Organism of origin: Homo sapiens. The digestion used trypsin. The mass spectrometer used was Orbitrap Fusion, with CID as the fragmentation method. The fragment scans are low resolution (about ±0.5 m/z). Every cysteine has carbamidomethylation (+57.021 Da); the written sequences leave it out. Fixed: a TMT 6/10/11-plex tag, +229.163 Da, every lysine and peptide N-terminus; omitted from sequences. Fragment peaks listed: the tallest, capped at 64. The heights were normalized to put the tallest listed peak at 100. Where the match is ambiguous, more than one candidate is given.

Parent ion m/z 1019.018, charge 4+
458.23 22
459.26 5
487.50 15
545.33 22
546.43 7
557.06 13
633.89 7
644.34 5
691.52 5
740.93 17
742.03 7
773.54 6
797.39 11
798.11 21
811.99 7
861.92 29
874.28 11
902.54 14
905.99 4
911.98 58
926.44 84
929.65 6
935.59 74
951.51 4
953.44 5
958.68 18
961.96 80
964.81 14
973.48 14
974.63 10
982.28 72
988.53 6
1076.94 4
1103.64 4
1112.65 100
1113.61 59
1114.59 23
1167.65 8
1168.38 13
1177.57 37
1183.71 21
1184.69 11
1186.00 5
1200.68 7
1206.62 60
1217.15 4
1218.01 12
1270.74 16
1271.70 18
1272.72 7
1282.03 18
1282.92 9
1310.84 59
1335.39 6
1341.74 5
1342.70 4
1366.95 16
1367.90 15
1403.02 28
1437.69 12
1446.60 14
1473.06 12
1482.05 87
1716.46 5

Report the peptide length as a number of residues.
Peptide length = 35 residues.

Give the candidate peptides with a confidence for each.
{"FHSGWEPPVDVLQEAPWEVEGLASAPIEEVSPVSR": "99%"}

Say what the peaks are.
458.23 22 y4
459.26 5 y4 isotope
487.50 15 b6^2
545.33 22 y5
546.43 7 y5 isotope
557.06 13 y10^2
633.89 7 b9^2
644.34 5 y6
691.52 5 b10^2
740.93 17 b11^2
742.03 7 ?
773.54 6 y7
797.39 11 b12^2
798.11 21 ?
811.99 7 ?
861.92 29 ?
874.28 11 ?
902.54 14 y8
905.99 4 ?
911.98 58 ?
926.44 84 ?
929.65 6 ?
935.59 74 ?
951.51 4 ?
953.44 5 ?
958.68 18 ?
961.96 80 b15^2
964.81 14 ?
973.48 14 b6
974.63 10 b6 isotope
982.28 72 ?
988.53 6 ?
1076.94 4 y20^2
1103.64 4 ?
1112.65 100 y10
1113.61 59 y10 isotope
1114.59 23 ?
1167.65 8 b8 or b18^2
1168.38 13 ?
1177.57 37 ?
1183.71 21 y11
1184.69 11 y11 isotope
1186.00 5 ?
1200.68 7 ?
1206.62 60 ?
1217.15 4 b19^2
1218.01 12 ?
1270.74 16 y12
1271.70 18 ?
1272.72 7 ?
1282.03 18 b20^2
1282.92 9 ?
1310.84 59 ?
1335.39 6 ?
1341.74 5 y13
1342.70 4 y13 isotope
1366.95 16 b22^2
1367.90 15 ?
1403.02 28 ?
1437.69 12 ?
1446.60 14 ?
1473.06 12 ?
1482.05 87 ?
1716.46 5 ?

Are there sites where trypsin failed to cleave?
None.

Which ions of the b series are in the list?
b6, b9, b10, b11, b12, b15, b19, b20 and b22.